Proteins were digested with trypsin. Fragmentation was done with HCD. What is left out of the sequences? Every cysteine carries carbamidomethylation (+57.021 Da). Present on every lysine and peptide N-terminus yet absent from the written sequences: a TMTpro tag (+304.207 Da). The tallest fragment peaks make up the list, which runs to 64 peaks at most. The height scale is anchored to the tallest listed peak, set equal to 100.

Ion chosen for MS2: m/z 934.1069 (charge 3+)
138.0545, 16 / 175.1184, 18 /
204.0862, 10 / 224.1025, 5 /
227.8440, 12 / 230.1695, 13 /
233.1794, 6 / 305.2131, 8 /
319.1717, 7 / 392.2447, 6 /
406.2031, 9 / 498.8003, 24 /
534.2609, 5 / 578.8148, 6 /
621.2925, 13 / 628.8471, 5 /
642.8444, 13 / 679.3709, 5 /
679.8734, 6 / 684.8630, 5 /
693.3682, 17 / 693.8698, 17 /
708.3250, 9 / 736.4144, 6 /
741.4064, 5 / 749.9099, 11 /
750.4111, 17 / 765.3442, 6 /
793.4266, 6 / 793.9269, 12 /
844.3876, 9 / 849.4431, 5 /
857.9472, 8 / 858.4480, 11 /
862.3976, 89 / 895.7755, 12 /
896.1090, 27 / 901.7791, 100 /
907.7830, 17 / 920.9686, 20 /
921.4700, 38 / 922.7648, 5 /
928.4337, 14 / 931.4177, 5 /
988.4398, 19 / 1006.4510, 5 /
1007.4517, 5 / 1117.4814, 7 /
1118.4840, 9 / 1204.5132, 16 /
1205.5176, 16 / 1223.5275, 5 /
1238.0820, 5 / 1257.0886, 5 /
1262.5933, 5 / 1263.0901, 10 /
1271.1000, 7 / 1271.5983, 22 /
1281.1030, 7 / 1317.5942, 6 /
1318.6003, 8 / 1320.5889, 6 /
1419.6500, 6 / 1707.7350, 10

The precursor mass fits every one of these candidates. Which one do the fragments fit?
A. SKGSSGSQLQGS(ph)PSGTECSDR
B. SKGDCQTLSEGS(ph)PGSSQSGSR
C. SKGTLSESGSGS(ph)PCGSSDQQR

Choice B, SKGDCQTLSEGS(ph)PGSSQSGSR.

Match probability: 0.99
Marked peaks: 175.1184 is y1, 305.2131 is cleaved tag, 319.1717 is y3, 392.2447 is b1, 406.2031 is y4, 498.8003 is b4^2, 534.2609 is y5, 578.8148 is b5^2, 621.2925 is y6, 642.8444 is b6^2, 693.3682 is b7^2, 693.8698 is b7^2 M+1, 708.3250 is y7, 749.9099 is b8^2, 750.4111 is b8^2 M+1, 765.3442 is y8, 793.4266 is b9^2, 844.3876 is y9-18, 857.9472 is b10^2, 858.4480 is b10^2 M+1, 862.3976 is y9, 920.9686 is b12-98^2, 921.4700 is b12-98^2 M+1, 928.4337 is prec-17^3, 931.4177 is y10-98, 988.4398 is y11-98, 1117.4814 is y12-98, 1118.4840 is y12-98 M+1, 1204.5132 is y13-98, 1205.5176 is y13-98 M+1, 1317.5942 is y14-98, 1318.6003 is y14-98 M+1